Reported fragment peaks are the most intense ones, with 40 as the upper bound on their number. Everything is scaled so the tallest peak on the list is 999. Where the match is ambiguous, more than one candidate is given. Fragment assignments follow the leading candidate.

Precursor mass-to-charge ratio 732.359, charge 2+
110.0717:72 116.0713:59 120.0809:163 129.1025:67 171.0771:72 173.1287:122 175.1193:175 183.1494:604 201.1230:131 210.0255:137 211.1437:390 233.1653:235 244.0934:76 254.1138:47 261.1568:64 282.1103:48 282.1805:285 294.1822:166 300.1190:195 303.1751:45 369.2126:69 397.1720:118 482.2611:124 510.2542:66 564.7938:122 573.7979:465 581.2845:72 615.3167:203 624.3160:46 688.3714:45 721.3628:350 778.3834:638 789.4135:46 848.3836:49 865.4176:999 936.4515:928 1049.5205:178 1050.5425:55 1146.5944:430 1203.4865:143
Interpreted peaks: 175.12 -> y1 +R, 303.18 -> y2 +Q, 624.32 -> y5 +SSF, 721.36 -> y6 +P, 778.38 -> y7 +G, 865.42 -> y8 +S, 936.45 -> y9 +A, 1146.59 -> y11 +PL, 573.80 -> y11++, 848.38 -> y8-NH3, 564.79 -> y11-H2O++, 615.32 -> y12-H2O++, 300.12 -> b3-H2O, 397.17 -> b4-H2O, 510.25 -> b5-H2O, 581.28 -> b6-H2O, 183.15 -> internal PL-CO, 211.14 -> internal PL, 282.18 -> internal PLA, 369.21 -> internal PLAS, 120.08 -> imm(F)
Best hit: ESTPLASGPSSFQR, 0.99
Mods: none; Monoisotopic mass: 1462.7052 Da; Backbone bonds with an ion: 8 of 13; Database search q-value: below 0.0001; Protein match: Smoothelin (SMTN, P53814); Protein positions: 313-326; Species: Homo sapiens; Observed mass: 1462.703 Da; Stretches of unproven order: E1-T3, P4-L5, S10-F12

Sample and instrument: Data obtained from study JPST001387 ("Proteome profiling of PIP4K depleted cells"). Species of origin: Homo sapiens. Sample conditions: strain: U2OS; material: cells. Peptides were generated by digestion with trypsin. Source instrument: Q Exactive.